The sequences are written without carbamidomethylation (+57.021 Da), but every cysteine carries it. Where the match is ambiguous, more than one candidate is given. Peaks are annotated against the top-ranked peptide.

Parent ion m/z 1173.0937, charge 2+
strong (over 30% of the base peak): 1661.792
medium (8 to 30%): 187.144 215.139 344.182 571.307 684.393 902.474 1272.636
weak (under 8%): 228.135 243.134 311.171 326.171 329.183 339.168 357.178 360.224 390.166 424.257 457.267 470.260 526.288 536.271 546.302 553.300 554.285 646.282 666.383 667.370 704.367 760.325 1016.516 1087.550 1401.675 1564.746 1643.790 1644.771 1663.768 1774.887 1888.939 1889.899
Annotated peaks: {"y3": 360.22, "y4": 546.30, "y6": 704.37, "y8": 902.47, "y9": 1016.52, "y10": 1087.55, "y12": 1272.64, "y13": 1401.68, "y14": 1564.75, "y15": 1661.79, "y16": 1774.89, "b2": 215.14, "b3": 344.18, "b4": 457.27, "b5": 571.31, "b6": 684.39, "y15-H2O": 1643.79, "y15-NH3": 1644.77, "b3-H2O": 326.17, "b5-H2O": 553.30, "b5-NH3": 554.29, "b6-H2O": 666.38, "b6-NH3": 667.37, "a2": 187.14, "int. IN": 228.14, "int. LE": 243.13, "int. EIN-H2O": 339.17, "int. EIN": 357.18, "int. PYE": 390.17, "int. LEIN": 470.26, "int. PYEGQA": 646.28}
Potential peptides:
* TLEINLPYEGQANPTGTWNVK, 99%
Mods: none
Intensity explained: 91%
Protein match: PEFG-CTERM sorting domain-containing protein (NVIE_022810, A0A060HTW6)
Measured neutral mass: 2344.173 Da

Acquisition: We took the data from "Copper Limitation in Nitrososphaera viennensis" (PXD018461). Sampled organism(s): Nitrososphaera viennensis EN76. Sample details: strain: EN76; material: cells; treatment: copper limitation (TETA chelator); time: 13 days; extract: TRIzol protein extract. Enzymatic digestion was performed using trypsin. Instrument of acquisition: Q Exactive Plus. Note that fragments of known charge are reported as if singly charged.